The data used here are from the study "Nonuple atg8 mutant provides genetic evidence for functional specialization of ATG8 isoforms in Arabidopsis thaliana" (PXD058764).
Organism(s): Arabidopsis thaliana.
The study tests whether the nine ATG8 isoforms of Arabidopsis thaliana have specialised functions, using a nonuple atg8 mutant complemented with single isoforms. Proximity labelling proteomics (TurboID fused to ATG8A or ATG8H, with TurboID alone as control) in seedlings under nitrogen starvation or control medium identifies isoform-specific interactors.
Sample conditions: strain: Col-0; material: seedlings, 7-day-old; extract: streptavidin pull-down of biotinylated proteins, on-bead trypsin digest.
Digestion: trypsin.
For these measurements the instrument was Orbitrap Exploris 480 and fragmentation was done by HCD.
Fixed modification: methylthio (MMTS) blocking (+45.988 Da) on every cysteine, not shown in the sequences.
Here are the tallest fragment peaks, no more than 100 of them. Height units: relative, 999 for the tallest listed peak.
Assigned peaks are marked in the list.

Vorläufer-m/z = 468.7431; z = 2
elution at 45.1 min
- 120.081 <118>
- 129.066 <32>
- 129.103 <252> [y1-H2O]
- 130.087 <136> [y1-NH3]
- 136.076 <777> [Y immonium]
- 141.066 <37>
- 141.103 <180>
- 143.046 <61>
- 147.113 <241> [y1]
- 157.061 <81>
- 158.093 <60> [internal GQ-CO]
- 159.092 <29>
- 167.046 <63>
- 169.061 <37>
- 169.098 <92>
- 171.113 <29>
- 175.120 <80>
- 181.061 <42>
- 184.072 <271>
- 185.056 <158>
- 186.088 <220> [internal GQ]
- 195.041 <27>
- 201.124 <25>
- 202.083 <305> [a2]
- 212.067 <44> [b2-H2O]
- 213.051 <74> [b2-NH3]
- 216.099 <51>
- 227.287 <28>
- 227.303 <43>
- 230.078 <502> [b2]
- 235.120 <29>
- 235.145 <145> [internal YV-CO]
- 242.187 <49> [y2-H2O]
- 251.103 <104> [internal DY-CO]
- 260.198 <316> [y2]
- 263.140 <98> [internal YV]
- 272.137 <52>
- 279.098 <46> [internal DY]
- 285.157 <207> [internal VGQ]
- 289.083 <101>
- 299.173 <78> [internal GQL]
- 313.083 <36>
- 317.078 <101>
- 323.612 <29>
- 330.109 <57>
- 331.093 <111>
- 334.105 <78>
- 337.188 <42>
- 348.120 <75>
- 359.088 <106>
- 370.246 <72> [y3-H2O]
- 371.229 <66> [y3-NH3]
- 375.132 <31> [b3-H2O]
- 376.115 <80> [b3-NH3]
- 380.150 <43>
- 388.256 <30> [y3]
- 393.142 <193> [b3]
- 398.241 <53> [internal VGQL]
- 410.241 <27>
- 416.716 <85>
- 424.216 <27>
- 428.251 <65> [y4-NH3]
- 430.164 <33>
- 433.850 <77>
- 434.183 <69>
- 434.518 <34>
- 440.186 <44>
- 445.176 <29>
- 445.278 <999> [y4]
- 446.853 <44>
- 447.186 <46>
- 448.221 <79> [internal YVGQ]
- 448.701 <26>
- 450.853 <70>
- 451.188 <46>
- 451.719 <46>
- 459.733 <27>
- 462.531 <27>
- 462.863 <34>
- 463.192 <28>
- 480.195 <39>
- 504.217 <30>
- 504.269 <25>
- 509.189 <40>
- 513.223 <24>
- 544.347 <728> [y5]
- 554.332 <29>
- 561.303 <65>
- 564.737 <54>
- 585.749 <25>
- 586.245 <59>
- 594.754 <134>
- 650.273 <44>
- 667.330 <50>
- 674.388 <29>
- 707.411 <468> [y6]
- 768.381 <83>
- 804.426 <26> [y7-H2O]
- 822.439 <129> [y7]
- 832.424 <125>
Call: NDYVGQLK - firm, 99%
Mods: none
Error: +0.4 ppm
Matched intensity: 62%
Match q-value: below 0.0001
Measured neutral mass: 935.472 Da